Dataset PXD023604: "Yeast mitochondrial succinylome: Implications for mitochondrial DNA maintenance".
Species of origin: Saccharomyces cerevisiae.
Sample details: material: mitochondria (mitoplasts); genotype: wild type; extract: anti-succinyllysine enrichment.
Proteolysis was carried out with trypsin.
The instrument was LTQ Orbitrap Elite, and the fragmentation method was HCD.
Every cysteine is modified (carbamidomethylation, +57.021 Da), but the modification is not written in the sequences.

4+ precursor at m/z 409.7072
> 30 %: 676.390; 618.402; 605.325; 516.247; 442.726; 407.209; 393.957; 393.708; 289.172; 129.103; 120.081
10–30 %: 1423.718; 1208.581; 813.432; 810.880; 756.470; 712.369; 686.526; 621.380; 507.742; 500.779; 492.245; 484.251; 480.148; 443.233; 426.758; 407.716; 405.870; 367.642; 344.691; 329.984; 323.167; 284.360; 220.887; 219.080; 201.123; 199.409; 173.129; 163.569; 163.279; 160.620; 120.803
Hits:
* FKESLM[+15.9949]ATEK[+100.0160]HAK (confidence 50%)
* FKESLM[+15.9949]ATEKHAK[+100.0160] (confidence 40%)
These differ only in where the modification sits.
Protein match: Cytochrome c oxidase subunit 13, mitochondrial (COX13, P32799); Location: 33-45; Taxon: Saccharomyces cerevisiae
Peak identities under the best match: 120.081 [imm F] | 129.103 [y1-18] | 201.123 [y2-17] | 393.708 [precursor-64(4+)] | 393.957 [precursor-64(4+)+i] | 407.209 [y6(2+)] | 442.726 [y7(2+)] | 492.245 [b4] | 516.247 [y8(2+)] | 605.325 [b5] | 712.369 [y5]